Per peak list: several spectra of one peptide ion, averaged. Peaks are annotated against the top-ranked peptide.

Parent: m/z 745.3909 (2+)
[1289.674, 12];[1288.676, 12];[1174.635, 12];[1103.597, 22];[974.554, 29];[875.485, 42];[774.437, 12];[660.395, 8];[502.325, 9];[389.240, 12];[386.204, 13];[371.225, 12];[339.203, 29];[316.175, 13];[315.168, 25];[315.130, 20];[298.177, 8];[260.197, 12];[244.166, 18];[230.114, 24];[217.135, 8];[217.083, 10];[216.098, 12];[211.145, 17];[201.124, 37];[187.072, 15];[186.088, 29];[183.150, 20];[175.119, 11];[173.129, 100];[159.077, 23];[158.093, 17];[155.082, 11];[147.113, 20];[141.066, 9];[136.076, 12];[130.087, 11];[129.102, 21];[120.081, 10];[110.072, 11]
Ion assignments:
147.113  y(1)
260.197  y(2)
389.240  y(3)
502.325  y(4)
660.395  y(6)
774.437  y(7)
875.485  y(8)
974.554  y(9)
1103.597  y(10)
1174.635  y(11)
201.124  b(2)
129.102  y(1)-18
130.087  y(1)-17
371.225  y(3)-18
173.129  a(2)
141.066  internal SA-18
159.077  internal SA
187.072  internal N[Deamidated]A
216.098  internal TN
315.168  internal VTN
386.204  internal NSAI
Top hit: SIN[Deamidated]AEVTNSAIELK
Est. probability: 99%
PTMs: deamidation on N3
Molecular formula: C63H108N16O25
Calculated mass: 1488.7672 Da
Source protein: Endoribonuclease YicC (yicC, P23839)
Organism: Escherichia coli
Order not fixed by the main ion series: S1-I2, S9-A10

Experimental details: The specimen is from Escherichia coli. Fragmentation used: HCD.